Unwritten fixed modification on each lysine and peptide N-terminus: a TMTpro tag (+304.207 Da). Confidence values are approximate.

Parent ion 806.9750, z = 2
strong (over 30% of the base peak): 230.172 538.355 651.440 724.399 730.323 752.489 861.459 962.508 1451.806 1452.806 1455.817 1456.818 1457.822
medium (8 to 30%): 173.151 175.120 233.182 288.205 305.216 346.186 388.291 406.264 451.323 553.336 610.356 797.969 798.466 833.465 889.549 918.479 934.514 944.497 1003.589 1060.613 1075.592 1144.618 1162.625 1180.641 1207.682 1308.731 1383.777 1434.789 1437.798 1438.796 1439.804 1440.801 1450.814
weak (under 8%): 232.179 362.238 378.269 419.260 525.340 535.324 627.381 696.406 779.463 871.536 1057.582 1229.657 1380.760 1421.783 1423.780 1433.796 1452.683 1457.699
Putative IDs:
  TFGNHTLSK | 99%
Formula: C60[13C]14H119N15[15N]4O20
Monoisotopic mass: 1611.9230 Da
Mass error: +7.7 ppm
Intensity explained: 47%
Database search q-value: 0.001
Protein: Oxidation resistance protein 1 (Oxr1, Q4KMM3)
Location: 843-851
Observed mass: 1611.935 Da
Marked peaks: y1 (451.32); y2 (538.36); y3 (651.44); y4 (752.49); y5 (889.55); y6 (1003.59); y7 (1060.61); y8 (1207.68); b1 (406.26); b2 (553.34); b3 (610.36); b4 (724.40); b5 (861.46); b6 (962.51); b7 (1075.59); b8 (1162.63); y5-H2O (871.54); b2-H2O (535.32); b6-H2O (944.50); b7-H2O (1057.58); b8-H2O (1144.62); a1 (378.27); a2 (525.34); a4 (696.41); a5 (833.47); a6 (934.51); precursor-H2O++ (797.97); precursor-NH3++ (798.47); intact tag (305.22)

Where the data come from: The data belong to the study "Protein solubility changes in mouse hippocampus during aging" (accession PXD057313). The origin of the sample is Mus musculus. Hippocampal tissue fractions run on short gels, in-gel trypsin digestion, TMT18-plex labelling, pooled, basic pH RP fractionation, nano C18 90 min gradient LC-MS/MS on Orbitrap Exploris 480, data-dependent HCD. Sample conditions: run type: fraction series; material: hippocampus; fraction: 13. The proteins underwent trypsin digestion. Tandem mass spectra were obtained on Orbitrap Exploris 480 by means of HCD fragmentation.